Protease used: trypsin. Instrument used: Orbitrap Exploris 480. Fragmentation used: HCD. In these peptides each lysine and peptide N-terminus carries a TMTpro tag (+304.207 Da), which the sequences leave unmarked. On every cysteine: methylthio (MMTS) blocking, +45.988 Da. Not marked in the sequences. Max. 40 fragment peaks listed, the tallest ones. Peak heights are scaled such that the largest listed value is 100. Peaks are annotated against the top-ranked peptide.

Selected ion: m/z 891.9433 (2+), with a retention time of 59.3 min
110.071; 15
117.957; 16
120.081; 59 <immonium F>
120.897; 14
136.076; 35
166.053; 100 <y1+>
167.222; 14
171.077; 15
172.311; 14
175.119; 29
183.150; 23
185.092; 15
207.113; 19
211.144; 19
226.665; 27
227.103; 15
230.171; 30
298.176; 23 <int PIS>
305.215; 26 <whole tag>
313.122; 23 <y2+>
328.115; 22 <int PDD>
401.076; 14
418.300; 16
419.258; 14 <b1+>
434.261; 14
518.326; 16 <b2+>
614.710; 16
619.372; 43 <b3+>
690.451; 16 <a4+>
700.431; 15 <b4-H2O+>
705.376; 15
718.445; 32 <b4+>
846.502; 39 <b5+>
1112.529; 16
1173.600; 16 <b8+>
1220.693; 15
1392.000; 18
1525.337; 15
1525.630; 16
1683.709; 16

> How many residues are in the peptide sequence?
13 amino acid residues.

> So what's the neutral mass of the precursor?
1781.872 Da, from (m/z − 1.00728) × 2.

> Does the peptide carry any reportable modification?
Yes. Modification list: oxidation on M13.

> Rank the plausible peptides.
NVTVQPDDPISFM(ox) 0.99

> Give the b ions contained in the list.
b1, b2, b3, b4, b5 and b8.